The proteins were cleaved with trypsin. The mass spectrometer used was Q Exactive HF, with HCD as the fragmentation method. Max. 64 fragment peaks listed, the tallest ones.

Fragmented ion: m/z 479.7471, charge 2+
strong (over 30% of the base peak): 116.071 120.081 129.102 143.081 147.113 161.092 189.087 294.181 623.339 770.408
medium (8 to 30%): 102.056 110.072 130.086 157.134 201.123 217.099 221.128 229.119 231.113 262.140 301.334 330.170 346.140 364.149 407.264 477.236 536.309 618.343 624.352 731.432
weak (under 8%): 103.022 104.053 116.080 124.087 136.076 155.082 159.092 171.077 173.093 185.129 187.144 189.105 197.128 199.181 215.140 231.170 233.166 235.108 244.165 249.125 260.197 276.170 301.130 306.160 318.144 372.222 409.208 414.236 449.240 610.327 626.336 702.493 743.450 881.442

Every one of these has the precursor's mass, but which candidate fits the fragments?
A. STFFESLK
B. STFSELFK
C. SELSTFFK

STFSELFK, choice B. A count of matched b and y ions gives 5 for A, 7 for B and 3 for C.

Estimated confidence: 0.99
Annotation: imm(E) at 102.06 | imm(F) at 120.08 | y1-H2O at 129.10 | y1-NH3 at 130.09 | y1 at 147.11 | a2 at 161.09 | b2-H2O at 171.08 | b2 at 189.09 | FS-H2O internal at 217.10 | TF-CO internal at 221.13 | TF-H2O internal at 231.11 | FS internal at 235.11 | TF internal at 249.13 | y2-H2O at 276.17 | y2 at 294.18 | b3-H2O at 318.14 | FSE-H2O internal at 346.14 | FSE internal at 364.15 | y3 at 407.26 | FSEL internal at 477.24 | y4 at 536.31 | y5 at 623.34 | y6 at 770.41